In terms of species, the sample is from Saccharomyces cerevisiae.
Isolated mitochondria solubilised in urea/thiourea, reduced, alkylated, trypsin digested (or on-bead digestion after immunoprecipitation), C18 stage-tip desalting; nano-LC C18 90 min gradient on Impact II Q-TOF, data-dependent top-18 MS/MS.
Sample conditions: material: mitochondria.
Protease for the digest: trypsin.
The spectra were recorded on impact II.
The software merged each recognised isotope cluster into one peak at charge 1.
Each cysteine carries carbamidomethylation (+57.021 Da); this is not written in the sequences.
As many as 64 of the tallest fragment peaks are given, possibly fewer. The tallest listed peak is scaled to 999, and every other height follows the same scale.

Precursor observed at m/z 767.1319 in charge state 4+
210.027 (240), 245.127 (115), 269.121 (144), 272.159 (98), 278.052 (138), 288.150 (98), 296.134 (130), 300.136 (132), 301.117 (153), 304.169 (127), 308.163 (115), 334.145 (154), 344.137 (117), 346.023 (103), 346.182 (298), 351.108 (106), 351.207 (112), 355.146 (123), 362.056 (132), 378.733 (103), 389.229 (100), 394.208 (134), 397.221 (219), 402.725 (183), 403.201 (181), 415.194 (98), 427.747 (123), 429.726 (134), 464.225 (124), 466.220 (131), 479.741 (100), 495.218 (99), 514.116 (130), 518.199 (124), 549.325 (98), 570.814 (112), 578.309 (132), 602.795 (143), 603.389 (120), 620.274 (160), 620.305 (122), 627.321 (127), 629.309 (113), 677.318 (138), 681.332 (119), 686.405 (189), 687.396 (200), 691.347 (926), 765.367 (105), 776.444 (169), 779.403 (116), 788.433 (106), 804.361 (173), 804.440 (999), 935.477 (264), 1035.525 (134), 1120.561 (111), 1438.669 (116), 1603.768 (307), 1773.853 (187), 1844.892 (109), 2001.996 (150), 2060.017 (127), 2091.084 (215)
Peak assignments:
296.13 → b3
346.18 → b7(2+)
394.21 → b8-17(2+)
402.73 → b8(2+)
464.23 → b5
602.80 → b13-17(2+)
620.31 → y10-17(2+)
686.41 → y6
691.35 → b7
776.44 → a8
804.44 → b8
935.48 → b9
1120.56 → b12
1438.67 → y12-18
1603.77 → y13
1773.85 → y15
1844.89 → y16
2060.02 → y19
Sequence: ASHPAINLMAGGTAGLFEALCCHPLDTIK [90%]
Precursor error: +1.7 ppm
Explained intensity: 43%
Bonds covered: 11 of 28
Protein: Succinate/fumarate mitochondrial transporter (SFC1, P33303)
Location: 7-35
Species: Saccharomyces cerevisiae
Observed mass: 3064.498 Da